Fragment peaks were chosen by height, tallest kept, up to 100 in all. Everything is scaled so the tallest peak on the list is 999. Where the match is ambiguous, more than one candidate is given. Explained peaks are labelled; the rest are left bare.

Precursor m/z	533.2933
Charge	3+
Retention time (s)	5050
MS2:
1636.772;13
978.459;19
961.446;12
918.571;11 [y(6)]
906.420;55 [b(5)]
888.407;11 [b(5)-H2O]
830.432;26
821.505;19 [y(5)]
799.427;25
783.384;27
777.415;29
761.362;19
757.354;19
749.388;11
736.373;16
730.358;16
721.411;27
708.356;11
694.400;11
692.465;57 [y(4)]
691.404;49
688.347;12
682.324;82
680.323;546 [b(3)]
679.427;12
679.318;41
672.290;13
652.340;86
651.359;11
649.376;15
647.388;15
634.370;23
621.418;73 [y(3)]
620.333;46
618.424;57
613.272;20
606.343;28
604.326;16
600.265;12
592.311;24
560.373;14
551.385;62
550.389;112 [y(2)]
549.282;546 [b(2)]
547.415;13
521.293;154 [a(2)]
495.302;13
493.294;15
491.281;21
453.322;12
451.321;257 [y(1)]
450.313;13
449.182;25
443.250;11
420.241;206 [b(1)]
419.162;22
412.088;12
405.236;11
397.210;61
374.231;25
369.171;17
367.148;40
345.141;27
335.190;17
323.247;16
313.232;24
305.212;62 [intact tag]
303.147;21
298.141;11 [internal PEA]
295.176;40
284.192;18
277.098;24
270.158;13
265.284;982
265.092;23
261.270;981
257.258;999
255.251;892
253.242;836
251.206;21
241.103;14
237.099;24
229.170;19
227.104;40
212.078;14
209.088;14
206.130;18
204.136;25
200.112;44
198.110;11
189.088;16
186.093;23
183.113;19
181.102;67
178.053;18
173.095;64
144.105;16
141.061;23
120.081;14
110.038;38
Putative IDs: {"(+304.21)-DEMPEAAVK(+304.21)": "99%"}
Elemental formula: C57[13C]14H118N12[15N]4O22S; Precursor mass error: -6.1 ppm; Share of listed intensity explained: 24%

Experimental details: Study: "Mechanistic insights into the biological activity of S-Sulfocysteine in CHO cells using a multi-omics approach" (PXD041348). Sampled organism(s): Cricetulus griseus. Experimental condition: run type: fraction series; strain: CHO-K1 GS; material: cells; extract: tryptic peptides, high pH reversed-phase fraction; fraction: fraction 1. Digest: trypsin. Instrument for these spectra: timsTOF Pro.